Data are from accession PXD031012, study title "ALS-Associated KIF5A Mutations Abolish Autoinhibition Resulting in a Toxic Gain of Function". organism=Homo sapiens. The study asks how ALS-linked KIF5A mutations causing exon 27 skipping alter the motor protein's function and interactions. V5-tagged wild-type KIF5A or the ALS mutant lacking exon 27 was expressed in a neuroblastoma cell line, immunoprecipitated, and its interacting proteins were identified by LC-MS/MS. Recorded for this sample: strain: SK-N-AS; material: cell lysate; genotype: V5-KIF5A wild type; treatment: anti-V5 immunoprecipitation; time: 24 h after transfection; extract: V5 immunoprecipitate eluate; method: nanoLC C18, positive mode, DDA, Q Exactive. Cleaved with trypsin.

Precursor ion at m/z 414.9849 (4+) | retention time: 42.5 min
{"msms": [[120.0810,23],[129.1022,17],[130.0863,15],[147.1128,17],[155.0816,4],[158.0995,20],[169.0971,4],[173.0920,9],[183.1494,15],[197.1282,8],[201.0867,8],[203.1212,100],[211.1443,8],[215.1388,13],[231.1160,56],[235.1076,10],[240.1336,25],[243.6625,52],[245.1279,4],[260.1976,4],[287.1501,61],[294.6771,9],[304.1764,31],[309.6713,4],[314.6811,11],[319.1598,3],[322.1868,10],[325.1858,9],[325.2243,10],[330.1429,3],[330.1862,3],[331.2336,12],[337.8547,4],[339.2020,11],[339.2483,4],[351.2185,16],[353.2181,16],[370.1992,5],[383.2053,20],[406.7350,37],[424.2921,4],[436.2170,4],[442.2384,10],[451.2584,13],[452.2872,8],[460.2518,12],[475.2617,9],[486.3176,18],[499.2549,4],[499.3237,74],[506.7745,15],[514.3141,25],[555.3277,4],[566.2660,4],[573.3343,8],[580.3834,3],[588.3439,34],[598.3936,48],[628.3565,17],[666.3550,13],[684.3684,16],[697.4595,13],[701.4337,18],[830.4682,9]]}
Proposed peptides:
1) FRPLNQAEILRGDK	99%
Chemical formula: C73H121N23O21 | Monoisotopic mass: 1655.9107 Da | Intensity explained: 39% | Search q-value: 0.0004 | From protein: Kinesin heavy chain isoform 5A (KIF5A, Q12840) | Location: 16-29 | Organism: Homo sapiens | Precursor neutral mass: 1655.910 Da
Matched peaks: 120.0810 (F immonium), 129.1022 (y1-18), 130.0863 (y1-17), 147.1128 (y1), 287.1501 (b2-17), 294.6771 (y5(2+)), 304.1764 (b2), 314.6811 (b5(2+)), 319.1598 (y3), 325.1858 (internal PLN), 351.2185 (y6(2+)), 370.1992 (b6-17(2+)), 406.7350 (y7-18(2+)), 442.2384 (internal LRGD), 451.2584 (y8(2+)), 475.2617 (y4), 486.3176 (a4), 506.7745 (y9-17(2+)), 514.3141 (b4), 588.3439 (y5), 628.3565 (b5), 701.4337 (y6), 830.4682 (y7)
Probable second peptide in the scan: MVVPAALK (2+), giving 231.1160 (b2), 260.1976 (y2), 330.1862 (b3), 331.2336 (y3), 499.3237 (y5), 598.3936 (y6), 697.4595 (y7)